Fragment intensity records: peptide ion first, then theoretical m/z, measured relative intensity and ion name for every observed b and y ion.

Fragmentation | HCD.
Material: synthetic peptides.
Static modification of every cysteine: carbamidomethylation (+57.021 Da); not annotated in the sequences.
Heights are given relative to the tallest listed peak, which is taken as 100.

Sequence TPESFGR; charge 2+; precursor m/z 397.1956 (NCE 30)
175.119 10 y1
199.108 27 b2
232.140 7 y2
346.672 100 y6^2
379.209 10 y3
466.241 64 y4
595.283 71 y5
692.336 25 y6

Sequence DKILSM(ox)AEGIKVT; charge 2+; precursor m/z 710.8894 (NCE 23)
120.066 1 y1
219.134 5 y2
244.129 13 b2
347.229 21 y3
357.213 12 b3
460.313 1 y4
470.297 11 b4
481.237 1 b9^2
517.334 5 y5
557.329 2 b5
589.328 1 y11^2
601.826 8 b11^2
646.377 2 y6
651.360 100 b12^2
653.376 8 y12^2
704.365 2 b6
717.414 3 y7
775.402 2 b7
864.450 2 y8
904.444 6 b8
951.482 12 y9
961.466 2 b9
1064.566 13 y10
1074.550 26 b10
1177.650 7 y11
1202.645 4 b11

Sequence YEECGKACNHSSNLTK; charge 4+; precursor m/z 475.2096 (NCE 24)
147.113 11 y1
248.160 4 y2
293.113 18 b2
393.709 4 y7^2
439.551 6 y12^3
446.173 4 b11^3
492.894 10 y13^3
535.908 75 y14^3
566.264 10 y10^2
578.923 100 y15^3
630.312 3 y11^2
649.352 11 y6
658.822 7 y12^2
738.838 7 y13^2
769.293 5 b13^2
825.835 4 b14^2

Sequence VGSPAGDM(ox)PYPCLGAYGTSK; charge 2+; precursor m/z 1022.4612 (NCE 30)
147.113 5 y1
157.097 5 b2
234.145 18 y2
244.129 5 b3
335.193 8 y3
392.214 25 y4
412.219 8 b5
469.241 8 b6
555.277 29 y5
584.267 21 b7
626.314 10 y6
683.336 30 y7
730.831 5 y13^2
731.303 18 b8
796.420 11 y8
900.900 55 y17^2
944.416 7 y18^2
956.451 10 y9
1053.503 100 y10
1216.567 7 y11
1313.620 65 y12
1460.655 9 y13
1632.703 7 y15

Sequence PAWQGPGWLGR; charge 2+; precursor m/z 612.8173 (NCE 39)
169.097 56 b2
175.119 30 y1
232.140 16 y2
343.193 5 y6^2
345.224 17 y3
355.176 23 b3
483.235 4 b4
531.304 5 y4
540.257 2 b5
588.325 7 y5
685.378 38 y6
742.399 100 y7
870.458 41 y8
1056.537 28 y9
1127.574 22 y10

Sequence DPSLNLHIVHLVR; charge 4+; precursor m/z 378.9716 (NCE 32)
175.119 42 y1
194.139 8 y3^2
213.087 10 b2
262.669 41 y4^2
274.187 59 y2
291.852 14 y7^3
300.119 4 b3
312.203 12 y5^2
329.547 7 y8^3
367.561 18 y9^3
368.745 18 y6^2
387.271 80 y3
405.256 8 y10^3
434.266 7 y11^3
437.275 97 y7^2
445.740 1 b8^2
446.922 2 b12^3
493.817 22 y8^2
524.330 66 y4
527.246 1 b5
550.838 47 y9^2
607.380 7 y10^2
623.399 100 y5
640.330 1 b6
650.896 6 y11^2
699.422 2 y12^2
736.483 66 y6
873.542 22 y7
986.626 1 y8
1100.669 1 y9

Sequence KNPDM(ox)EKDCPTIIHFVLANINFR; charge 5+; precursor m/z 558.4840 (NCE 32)
175.119 30 y1
243.145 4 b2
275.161 2 y4^2
322.187 43 y2
436.230 100 y3
455.225 4 b4
547.311 3 y9^2
549.314 29 y4
565.932 55 b14^3
567.731 11 b9^2
614.955 80 b15^3
615.841 3 y10^2
647.978 62 b16^3
663.357 16 y5
666.782 4 b11^2
685.673 28 b17^3
709.352 10 b18^3
723.324 8 b12^2
734.394 5 y6
747.366 7 b19^3
779.866 15 b13^2
848.395 19 b14^2
921.929 4 b15^2
971.464 5 b16^2
1028.005 4 b17^2

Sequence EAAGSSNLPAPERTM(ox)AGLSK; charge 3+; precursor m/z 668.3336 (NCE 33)
147.113 10 y1
201.087 20 b2
234.145 12 y2
553.287 22 y10^2
588.806 9 y11^2
637.332 100 y12^2
640.815 5 b13^2
693.874 13 y13^2
750.896 8 y14^2
794.412 15 y15^2
837.928 11 y16^2
866.438 17 y17^2
901.957 19 y18^2
1105.567 5 y10
1273.657 14 y12